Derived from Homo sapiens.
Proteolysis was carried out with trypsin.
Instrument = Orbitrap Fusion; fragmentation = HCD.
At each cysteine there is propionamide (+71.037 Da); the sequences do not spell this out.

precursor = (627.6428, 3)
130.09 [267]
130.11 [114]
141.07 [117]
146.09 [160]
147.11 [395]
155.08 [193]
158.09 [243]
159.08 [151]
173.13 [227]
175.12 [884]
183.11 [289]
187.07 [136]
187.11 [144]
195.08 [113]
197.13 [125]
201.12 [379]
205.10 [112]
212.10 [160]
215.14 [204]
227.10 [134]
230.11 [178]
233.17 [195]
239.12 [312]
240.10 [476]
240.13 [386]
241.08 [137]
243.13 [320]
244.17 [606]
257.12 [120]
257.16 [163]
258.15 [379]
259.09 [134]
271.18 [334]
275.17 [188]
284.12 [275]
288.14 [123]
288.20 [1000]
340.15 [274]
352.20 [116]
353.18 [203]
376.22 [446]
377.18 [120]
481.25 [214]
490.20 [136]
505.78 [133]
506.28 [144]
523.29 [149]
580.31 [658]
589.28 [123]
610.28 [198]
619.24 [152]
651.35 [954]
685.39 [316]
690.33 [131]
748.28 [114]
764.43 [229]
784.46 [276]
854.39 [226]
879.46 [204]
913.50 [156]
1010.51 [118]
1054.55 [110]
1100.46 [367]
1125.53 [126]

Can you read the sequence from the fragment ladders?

Neutral mass 1879.907 Da (precursor m/z 627.6428, 3+).

The y ladder begins at 19.018 (water plus a proton) and is read from the C-terminus:
y1 147.11: +128.09 = K
y2 275.17: +128.06 = Q
y3 376.22: +101.05 = T
y4 523.29: +147.07 = F
y5 580.31: +57.02 = G
y6 651.35: +71.04 = A
y7 764.43: +113.08 = L/I
y8 879.46: +115.03 = D
y9 1010.51: +131.05 = M
y10 1125.53: +115.02 = D
What is left from the last y ion to MH+: 755.38 = an unread stretch

Together the steps give {755.38}DMDLAGFTQK, with each open stretch written as its mass. L = Leu or Ile.

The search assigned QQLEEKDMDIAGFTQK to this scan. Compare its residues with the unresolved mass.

Gap 755.38 -> QQLEEK (755.381)
Its calculated mass is 1879.899 Da, and the precursor gives 1879.907.

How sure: confident, 99%
Identified fragments: 147.11 y1, 275.17 y2, 376.22 y3, 523.29 y4, 580.31 y5, 651.35 y6, 764.43 y7, 879.46 y8, 1010.51 y9, 1125.53 y10, 257.12 b2, 130.09 y1-NH3, 257.16 y2-H2O, 258.15 y2-NH3, 239.12 b2-H2O, 240.10 b2-NH3, 352.20 b3-H2O, 353.18 b3-NH3, 481.25 b4-H2O, 610.28 b5-H2O, 854.39 b7-NH3, 1100.46 b9-NH3, 377.18 int(FTQ), 490.20 int(KDMD)